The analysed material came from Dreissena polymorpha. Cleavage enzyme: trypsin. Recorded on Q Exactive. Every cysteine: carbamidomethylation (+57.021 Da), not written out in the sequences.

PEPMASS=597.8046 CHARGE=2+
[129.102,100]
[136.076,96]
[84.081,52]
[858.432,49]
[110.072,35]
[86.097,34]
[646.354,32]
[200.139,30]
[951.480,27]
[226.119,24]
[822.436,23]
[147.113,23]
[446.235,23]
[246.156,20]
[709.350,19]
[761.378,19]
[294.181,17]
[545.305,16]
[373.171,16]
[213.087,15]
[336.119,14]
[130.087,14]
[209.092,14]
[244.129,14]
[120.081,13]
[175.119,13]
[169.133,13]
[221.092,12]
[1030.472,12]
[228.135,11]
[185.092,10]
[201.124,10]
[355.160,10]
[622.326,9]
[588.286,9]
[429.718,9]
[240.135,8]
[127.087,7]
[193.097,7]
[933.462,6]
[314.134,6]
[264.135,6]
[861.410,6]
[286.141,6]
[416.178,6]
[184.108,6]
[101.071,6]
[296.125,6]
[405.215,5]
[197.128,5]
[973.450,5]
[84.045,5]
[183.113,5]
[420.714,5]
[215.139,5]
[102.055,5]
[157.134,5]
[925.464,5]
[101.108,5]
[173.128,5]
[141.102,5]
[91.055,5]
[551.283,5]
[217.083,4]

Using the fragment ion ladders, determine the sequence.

The precursor has m/z 597.8046 and charge 2+, which gives a neutral mass of 1193.595 Da.

y series, C-terminal end first, starting from the mass of water plus a proton (19.018):
y1 147.113: +128.095 = K
y2 294.181: +147.068 = F
y4 551.283: +257.102 = a gap, perhaps A + W, or C(+57.02) + P, or E + Q
y5 622.326: +71.043 = A
y6 709.350: +87.024 = S
y7 822.436: +113.086 = L/I
y8 951.480: +129.044 = E
Gap between the last y ion and the whole peptide (MH+): 243.12 = a gap, perhaps D + K, or R + S

Start at 1.007 (a proton) and follow the b series from the N-terminus:
b2 244.129: +243.122 = a gap, perhaps D + K, or R + S
b3 373.171: +129.042 = E

Reading, N- to C-terminus: [gap 243.122]ELSA[gap 257.102]FK (unresolved stretches are given as masses). L = Leu or Ile.

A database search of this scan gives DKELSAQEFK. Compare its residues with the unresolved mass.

DK weighs 243.122, for the gap of 243.122.
QE weighs 257.101, for the gap of 257.102.
Total: 1193.593 Da calculated, 1193.595 Da from the precursor.

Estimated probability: 99%
Annotated peaks: immonium E-H2O = 84.045; immonium K-NH3 = 84.081; immonium L/I = 86.097; immonium Q = 101.071; immonium K = 101.108; immonium E = 102.055; immonium F = 120.081; y1-H2O = 129.102; y1-NH3 = 130.087; y1 = 147.113; b2-H2O = 226.119; b2 = 244.129; y2 = 294.181; b3-H2O = 355.160; b3 = 373.171; y3-H2O = 405.215; int. SAQE = 416.178; y4 = 551.283; y5 = 622.326; y6 = 709.350; y7 = 822.436; y8-H2O = 933.462; y8 = 951.480